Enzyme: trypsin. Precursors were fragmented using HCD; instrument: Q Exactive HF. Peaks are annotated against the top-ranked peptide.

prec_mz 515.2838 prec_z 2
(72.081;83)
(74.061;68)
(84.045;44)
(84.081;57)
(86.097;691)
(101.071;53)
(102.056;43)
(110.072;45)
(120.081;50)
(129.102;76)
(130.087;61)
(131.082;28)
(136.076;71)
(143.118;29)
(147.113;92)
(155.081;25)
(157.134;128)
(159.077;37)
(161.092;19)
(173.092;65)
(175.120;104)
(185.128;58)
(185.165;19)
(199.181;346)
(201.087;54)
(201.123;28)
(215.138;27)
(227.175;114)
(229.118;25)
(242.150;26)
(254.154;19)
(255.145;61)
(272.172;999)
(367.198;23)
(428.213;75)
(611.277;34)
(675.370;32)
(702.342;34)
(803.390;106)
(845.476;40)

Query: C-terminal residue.
It is arginine (R).

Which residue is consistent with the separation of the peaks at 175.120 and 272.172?
Spacing 97.052 -> proline (P), residue mass 97.053.

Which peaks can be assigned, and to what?
175.120 -> y1 +R; 272.172 -> y2 +P; 702.342 -> y6; 803.390 -> y7 +T; 227.175 -> b2 +LL; 255.145 -> y2-NH3; 199.181 -> a2; 201.123 -> internal-DI-CO; 215.138 -> internal-LT; 229.118 -> internal-DI; 74.061 -> immonium T; 86.097 -> immonium L/I

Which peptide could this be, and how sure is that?
LLTSDIDPR
Reliability: probable, 95%
Lower-ranked matches: n/a